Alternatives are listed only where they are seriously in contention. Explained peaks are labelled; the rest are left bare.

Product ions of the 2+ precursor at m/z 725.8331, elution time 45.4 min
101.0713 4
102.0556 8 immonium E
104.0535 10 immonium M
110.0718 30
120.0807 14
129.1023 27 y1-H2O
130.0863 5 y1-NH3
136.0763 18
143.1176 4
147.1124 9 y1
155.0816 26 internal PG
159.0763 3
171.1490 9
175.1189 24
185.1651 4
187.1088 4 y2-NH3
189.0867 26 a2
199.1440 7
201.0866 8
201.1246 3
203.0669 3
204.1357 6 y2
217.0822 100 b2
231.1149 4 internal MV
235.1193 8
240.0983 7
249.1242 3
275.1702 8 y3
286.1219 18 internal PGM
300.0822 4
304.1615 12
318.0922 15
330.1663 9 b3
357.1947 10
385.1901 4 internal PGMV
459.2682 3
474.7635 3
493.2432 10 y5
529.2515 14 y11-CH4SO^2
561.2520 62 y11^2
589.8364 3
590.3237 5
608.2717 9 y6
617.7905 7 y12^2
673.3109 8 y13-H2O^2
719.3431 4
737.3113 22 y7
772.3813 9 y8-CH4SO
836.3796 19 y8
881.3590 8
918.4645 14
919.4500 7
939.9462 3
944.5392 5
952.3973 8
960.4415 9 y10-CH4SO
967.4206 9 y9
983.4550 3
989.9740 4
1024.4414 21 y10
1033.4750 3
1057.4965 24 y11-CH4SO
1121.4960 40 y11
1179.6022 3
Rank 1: SELPGMVEDAM[Oxidation]AGK [95%]
Modifications: oxidation on M11
Calculated monoisotopic mass: 1449.6480 Da
Precursor mass error: +2.5 ppm
Intensity explained: 66%
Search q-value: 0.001

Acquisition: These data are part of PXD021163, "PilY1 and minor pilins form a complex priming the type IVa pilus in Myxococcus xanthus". The origin of the sample is Myxococcus xanthus DK 1622. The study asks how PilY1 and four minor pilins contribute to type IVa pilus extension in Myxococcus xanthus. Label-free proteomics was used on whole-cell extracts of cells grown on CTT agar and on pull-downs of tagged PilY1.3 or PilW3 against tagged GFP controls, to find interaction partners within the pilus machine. The sample: strain: DK1622 derivative. The digestion used trypsin. These spectra were measured on Q Exactive.